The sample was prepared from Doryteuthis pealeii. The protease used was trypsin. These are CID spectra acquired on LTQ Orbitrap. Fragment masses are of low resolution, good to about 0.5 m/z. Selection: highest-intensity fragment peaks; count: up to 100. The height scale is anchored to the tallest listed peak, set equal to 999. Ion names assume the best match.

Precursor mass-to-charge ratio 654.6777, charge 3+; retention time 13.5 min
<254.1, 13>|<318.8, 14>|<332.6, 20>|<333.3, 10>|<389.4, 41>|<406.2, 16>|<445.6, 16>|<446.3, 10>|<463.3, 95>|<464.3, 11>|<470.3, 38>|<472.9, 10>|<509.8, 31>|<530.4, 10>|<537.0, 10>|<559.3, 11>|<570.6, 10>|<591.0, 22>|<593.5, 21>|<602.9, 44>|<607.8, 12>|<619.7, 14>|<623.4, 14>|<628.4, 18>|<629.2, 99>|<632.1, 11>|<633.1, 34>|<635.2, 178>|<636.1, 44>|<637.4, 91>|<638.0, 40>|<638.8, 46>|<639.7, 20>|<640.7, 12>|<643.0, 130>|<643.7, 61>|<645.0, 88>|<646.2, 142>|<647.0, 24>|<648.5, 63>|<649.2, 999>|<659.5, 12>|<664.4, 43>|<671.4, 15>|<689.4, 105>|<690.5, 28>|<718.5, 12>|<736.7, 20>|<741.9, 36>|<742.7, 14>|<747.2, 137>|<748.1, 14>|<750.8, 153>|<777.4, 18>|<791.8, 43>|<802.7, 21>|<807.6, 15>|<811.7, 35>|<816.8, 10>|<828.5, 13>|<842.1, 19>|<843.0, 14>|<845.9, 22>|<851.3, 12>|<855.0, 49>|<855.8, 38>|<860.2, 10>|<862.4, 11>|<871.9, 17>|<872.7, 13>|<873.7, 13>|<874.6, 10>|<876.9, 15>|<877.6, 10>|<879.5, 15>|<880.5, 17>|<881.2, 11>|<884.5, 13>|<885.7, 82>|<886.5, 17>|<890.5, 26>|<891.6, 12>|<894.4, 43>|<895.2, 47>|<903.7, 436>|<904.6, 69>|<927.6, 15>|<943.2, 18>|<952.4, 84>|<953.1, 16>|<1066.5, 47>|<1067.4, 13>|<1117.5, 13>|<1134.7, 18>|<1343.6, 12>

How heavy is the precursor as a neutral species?
1961.011 Da, where the mass equals 3 times (m/z − 1.00728).

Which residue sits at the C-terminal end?
Arginine (R)

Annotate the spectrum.
463.3 y5
689.4 y7
593.5 y11(2+)
747.2 y14(2+)
811.7 y15(2+)
855.0 y16(2+)
903.7 y17(2+)
602.9 y17(3+)
470.3 b4
664.4 b6
890.5 b8
509.8 b9(2+)
637.4 b11(2+)
750.8 b13(2+)
646.2 b6-H2O
629.2 b11-NH3(2+)
885.7 b17-H2O(2+)
464.3 y5 13C
690.5 y7 13C
891.6 b8 13C

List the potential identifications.
RPSEGHIIQVRPEGGSSR
ID confidence: confident

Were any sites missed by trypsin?
No, none.

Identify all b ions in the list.
b4, b6, b8, b9, b11 and b13.

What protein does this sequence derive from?
Reflectin-like protein B1 (D3UA45), residues 226 to 243.